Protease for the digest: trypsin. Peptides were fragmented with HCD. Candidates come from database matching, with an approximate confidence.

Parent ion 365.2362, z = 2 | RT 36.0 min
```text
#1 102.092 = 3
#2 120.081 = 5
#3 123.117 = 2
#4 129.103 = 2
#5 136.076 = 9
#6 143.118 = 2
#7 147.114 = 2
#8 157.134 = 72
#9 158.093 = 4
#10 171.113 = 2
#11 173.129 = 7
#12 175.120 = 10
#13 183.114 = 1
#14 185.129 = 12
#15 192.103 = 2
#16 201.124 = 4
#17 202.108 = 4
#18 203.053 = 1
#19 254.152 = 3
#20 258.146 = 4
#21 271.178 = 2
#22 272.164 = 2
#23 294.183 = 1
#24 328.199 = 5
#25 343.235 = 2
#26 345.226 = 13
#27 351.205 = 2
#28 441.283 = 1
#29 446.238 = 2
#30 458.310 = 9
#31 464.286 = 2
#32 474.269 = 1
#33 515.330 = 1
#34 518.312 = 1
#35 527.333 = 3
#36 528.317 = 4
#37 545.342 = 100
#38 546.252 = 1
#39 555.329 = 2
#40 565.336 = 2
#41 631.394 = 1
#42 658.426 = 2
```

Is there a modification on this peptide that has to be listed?
No, there is none to report.

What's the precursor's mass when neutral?
Neutral mass: 728.458 Da; formula: (m/z − 1.00728) × 2.

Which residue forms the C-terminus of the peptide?
It is arginine (R).

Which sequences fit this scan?
- AISLGLR | 99%

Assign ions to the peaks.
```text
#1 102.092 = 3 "?"
#2 120.081 = 5 "?"
#3 123.117 = 2 "?"
#4 129.103 = 2 "?"
#5 136.076 = 9 "?"
#6 143.118 = 2 "LG-28 internal"
#7 147.114 = 2 "?"
#8 157.134 = 72 "a(2)"
#9 158.093 = 4 "y(1)-17"
#10 171.113 = 2 "LG internal"
#11 173.129 = 7 "IS-28 internal"
#12 175.120 = 10 "y(1)"
#13 183.114 = 1 "IS-18 internal"
#14 185.129 = 12 "b(2)"
#15 192.103 = 2 "?"
#16 201.124 = 4 "IS internal"
#17 202.108 = 4 "?"
#18 203.053 = 1 "?"
#19 254.152 = 3 "b(3)-18"
#20 258.146 = 4 "SLG internal"
#21 271.178 = 2 "y(2)-17"
#22 272.164 = 2 "b(3)"
#23 294.183 = 1 "?"
#24 328.199 = 5 "y(3)-17"
#25 343.235 = 2 "?"
#26 345.226 = 13 "y(3)"
#27 351.205 = 2 "?"
#28 441.283 = 1 "y(4)-17"
#29 446.238 = 2 "?"
#30 458.310 = 9 "y(4)"
#31 464.286 = 2 "?"
#32 474.269 = 1 "?"
#33 515.330 = 1 "?"
#34 518.312 = 1 "?"
#35 527.333 = 3 "y(5)-18"
#36 528.317 = 4 "y(5)-17"
#37 545.342 = 100 "y(5)"
#38 546.252 = 1 "?"
#39 555.329 = 2 "?"
#40 565.336 = 2 "?"
#41 631.394 = 1 "?"
#42 658.426 = 2 "y(6)"
```

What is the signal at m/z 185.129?
It is b(2) at m/z 185.129: the first 2 residues (AI), charge 1+.

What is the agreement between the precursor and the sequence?
Expected m/z 365.2345; deviation +4.6 ppm.

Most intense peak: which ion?
m/z 545.342 is y(5): the last 5 residues (SLGLR), charge 1+.